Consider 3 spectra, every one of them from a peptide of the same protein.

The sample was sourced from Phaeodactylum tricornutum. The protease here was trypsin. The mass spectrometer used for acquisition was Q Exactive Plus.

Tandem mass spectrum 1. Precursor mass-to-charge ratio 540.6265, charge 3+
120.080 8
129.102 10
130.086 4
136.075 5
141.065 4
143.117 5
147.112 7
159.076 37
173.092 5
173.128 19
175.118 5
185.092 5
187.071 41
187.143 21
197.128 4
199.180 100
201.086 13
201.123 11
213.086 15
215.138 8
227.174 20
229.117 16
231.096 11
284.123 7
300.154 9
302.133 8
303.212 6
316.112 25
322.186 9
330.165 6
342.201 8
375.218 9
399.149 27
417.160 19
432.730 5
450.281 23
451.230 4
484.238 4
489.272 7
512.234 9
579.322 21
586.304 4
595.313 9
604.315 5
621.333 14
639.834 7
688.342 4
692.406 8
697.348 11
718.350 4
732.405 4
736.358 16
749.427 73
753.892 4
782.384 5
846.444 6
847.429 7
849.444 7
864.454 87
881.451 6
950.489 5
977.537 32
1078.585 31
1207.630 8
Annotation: 199.180 -> a2, 864.454 -> y7, 749.427 -> y6, 187.071 -> internal-DA, 159.076 -> internal-DA-28, 977.537 -> y8, 1078.585 -> y9, 316.112 -> internal-DAE, 450.281 -> y3, 187.143 -> internal-TI-28, 579.322 -> y4, 227.174 -> b2, 417.160 -> internal-DAET, 229.117 -> internal-LD, 213.086 -> internal-ET-18, 201.086 -> internal-AE, 697.348 -> y12^2, 201.123 -> internal-LD-28, 231.096 -> internal-ET, 129.102 -> y1-18, 300.154 -> internal-LDA, 595.313 -> y10-18^2, 375.218 -> y6^2, 120.080 -> imm F, 342.201 -> b3, 302.133 -> internal-AET, 215.138 -> internal-TI, 1207.630 -> y10, 692.406 -> y5, 639.834 -> y11^2, 284.123 -> internal-AET-18, 147.112 -> y1, 847.429 -> y7-17, 489.272 -> y8^2, 846.444 -> y7-18, 330.165 -> internal-TID, 303.212 -> y2, 173.092 -> internal-AE-28, 604.315 -> y10^2, 432.730 -> y7^2, 753.892 -> y13^2, 688.342 -> y12-18^2, 197.128 -> internal-TI-18, 732.405 -> y6-17, 130.086 -> y1-17
Match: LLDAETIDGLEFRK - 99%

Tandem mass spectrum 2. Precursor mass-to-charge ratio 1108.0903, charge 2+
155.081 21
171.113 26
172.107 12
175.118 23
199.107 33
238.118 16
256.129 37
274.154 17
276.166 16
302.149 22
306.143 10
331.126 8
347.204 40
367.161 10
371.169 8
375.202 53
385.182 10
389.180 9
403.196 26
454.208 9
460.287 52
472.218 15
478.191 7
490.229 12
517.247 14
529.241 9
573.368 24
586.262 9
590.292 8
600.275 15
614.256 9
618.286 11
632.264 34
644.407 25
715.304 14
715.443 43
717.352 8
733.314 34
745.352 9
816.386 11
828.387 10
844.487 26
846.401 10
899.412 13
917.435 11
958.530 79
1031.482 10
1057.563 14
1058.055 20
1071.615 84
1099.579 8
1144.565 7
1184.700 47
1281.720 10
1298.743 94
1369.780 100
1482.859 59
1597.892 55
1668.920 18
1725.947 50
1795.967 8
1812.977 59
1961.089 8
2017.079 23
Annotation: 1369.780 -> y13, 1298.743 -> y12, 1071.615 -> y10, 958.530 -> y9, 1812.977 -> y18, 1482.859 -> y14, 1597.892 -> y15, 375.202 -> a4, 460.287 -> y4, 1725.947 -> y17, 1184.700 -> y11, 715.443 -> y7, 347.204 -> y3, 256.129 -> b3, 733.314 -> b8, 199.107 -> b2, 403.196 -> b4, 171.113 -> a2, 844.487 -> y8, 644.407 -> y6, 573.368 -> y5, 2017.079 -> y20, 175.118 -> y1, 302.149 -> internal-PGF, 155.081 -> internal-PG, 1668.920 -> y16, 276.166 -> y2, 238.118 -> b3-18, 600.275 -> b7-18, 472.218 -> b5-18, 715.304 -> b8-18, 1057.563 -> y21^2, 490.229 -> b5, 618.286 -> b7, 917.435 -> b10, 1281.720 -> y12-17, 828.387 -> b9-18, 1031.482 -> b11, 846.401 -> b9, 385.182 -> b4-18, 529.241 -> b6-18, 389.180 -> internal-PGFS, 1795.967 -> y18-17, 590.292 -> a7, 331.126 -> internal-SGAD, 1099.579 -> p-17^2, 1144.565 -> b12
Match: TPGFSGADLANLLNEAAILATR - 99%

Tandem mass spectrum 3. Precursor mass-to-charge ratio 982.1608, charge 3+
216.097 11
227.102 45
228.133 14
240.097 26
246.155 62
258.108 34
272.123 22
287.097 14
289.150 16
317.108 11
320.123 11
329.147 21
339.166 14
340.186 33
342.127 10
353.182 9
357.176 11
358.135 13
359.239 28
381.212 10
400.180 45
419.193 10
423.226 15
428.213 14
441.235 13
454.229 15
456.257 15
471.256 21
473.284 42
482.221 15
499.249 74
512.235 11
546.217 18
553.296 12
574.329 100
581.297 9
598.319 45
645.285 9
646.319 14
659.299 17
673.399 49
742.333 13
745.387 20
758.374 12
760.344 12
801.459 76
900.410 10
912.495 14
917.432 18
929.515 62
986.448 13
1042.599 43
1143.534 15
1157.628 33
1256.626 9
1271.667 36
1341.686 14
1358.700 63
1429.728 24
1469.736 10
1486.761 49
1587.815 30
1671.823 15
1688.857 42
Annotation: 574.329 -> y5, 801.459 -> y7, 499.249 -> b5, 1358.700 -> y12, 929.515 -> y8, 246.155 -> y2, 1486.761 -> y14, 673.399 -> y6, 400.180 -> b4, 598.319 -> b6, 227.102 -> internal-PE, 1042.599 -> y9, 1688.857 -> y16, 473.284 -> y4, 1271.667 -> y11, 258.108 -> internal-EQ, 1157.628 -> y10, 340.186 -> internal-PEI, 1587.815 -> y15, 359.239 -> y3, 240.097 -> internal-EQ-18, 1429.728 -> y13, 272.123 -> b3, 471.256 -> a5, 329.147 -> internal-AEQ, 745.387 -> b7, 917.432 -> b9, 1143.534 -> b11, 482.221 -> b5-17, 456.257 -> y4-17, 1671.823 -> y16-17, 1341.686 -> y12-17, 912.495 -> y8-17, 428.213 -> internal-AEQV, 228.133 -> internal-QV, 339.166 -> internal-EQV-18, 441.235 -> internal-PEIT, 216.097 -> internal-TN, 320.123 -> internal-FGD, 357.176 -> internal-EQV, 317.108 -> internal-SND, 342.127 -> internal-DPE, 419.193 -> internal-VFGD, 1469.736 -> y14-17, 900.410 -> b9-17, 581.297 -> b6-17, 1256.626 -> b12
Match: AAEQVVFGDPEITTGASNDLQQVTNIAR - 99%

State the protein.
ATP-dependent zinc metalloprotease FtsH (ftsH, A0A6B9XNC3).

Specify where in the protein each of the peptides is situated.
TPGFSGADLANLLNEAAILATR (381-402), AAEQVVFGDPEITTGASNDLQQVTNIAR (501-528), LLDAETIDGLEFRK (599-612).

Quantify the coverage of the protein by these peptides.
Residue count: 64 covered of 624 total (10%).